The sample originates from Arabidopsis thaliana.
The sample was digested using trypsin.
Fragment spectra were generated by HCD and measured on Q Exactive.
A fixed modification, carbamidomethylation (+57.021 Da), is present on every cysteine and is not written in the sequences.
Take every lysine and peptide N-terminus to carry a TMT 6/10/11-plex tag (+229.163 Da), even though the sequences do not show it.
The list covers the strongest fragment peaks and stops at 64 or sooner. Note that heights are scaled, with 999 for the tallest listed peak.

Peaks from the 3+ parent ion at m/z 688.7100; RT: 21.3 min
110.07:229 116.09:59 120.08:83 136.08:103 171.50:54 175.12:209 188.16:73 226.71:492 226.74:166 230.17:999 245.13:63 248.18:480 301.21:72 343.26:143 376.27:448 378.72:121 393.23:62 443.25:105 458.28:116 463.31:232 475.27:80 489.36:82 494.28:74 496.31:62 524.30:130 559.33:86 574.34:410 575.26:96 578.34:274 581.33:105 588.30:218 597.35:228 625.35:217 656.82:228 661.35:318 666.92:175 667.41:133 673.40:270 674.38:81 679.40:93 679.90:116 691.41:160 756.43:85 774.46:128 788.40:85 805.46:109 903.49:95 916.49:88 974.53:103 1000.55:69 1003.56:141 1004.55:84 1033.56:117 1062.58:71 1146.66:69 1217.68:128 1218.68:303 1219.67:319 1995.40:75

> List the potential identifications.
#1 ASSVVTEASPTNLN(deam)SK [99%]

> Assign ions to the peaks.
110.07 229 unknown
116.09 59 unknown
120.08 83 unknown
136.08 103 unknown
171.50 54 unknown
175.12 209 unknown
188.16 73 unknown
226.71 492 unknown
226.74 166 unknown
230.17 999 whole tag
245.13 63 unknown
248.18 480 unknown
301.21 72 b1
343.26 143 unknown
376.27 448 y1
378.72 121 unknown
393.23 62 unknown
443.25 105 unknown
458.28 116 unknown
463.31 232 y2
475.27 80 b3
489.36 82 unknown
494.28 74 unknown
496.31 62 unknown
524.30 130 unknown
559.33 86 unknown
574.34 410 b4
575.26 96 unknown
578.34 274 y3
581.33 105 y9(2+)
588.30 218 unknown
597.35 228 unknown
625.35 217 unknown
656.82 228 unknown
661.35 318 unknown
666.92 175 unknown
667.41 133 unknown
673.40 270 b5
674.38 81 y4-NH3
679.40 93 unknown
679.90 116 unknown
691.41 160 y4
756.43 85 b6-H2O
774.46 128 b6
788.40 85 unknown
805.46 109 y5
903.49 95 b7
916.49 88 unknown
974.53 103 b8
1000.55 69 unknown
1003.56 141 y7
1004.55 84 y7 isotope
1033.56 117 unknown
1062.58 71 unknown
1146.66 69 unknown
1217.68 128 unknown
1218.68 303 unknown
1219.67 319 unknown
1995.40 75 unknown

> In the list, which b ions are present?
b1, b3, b4, b5, b6, b7 and b8.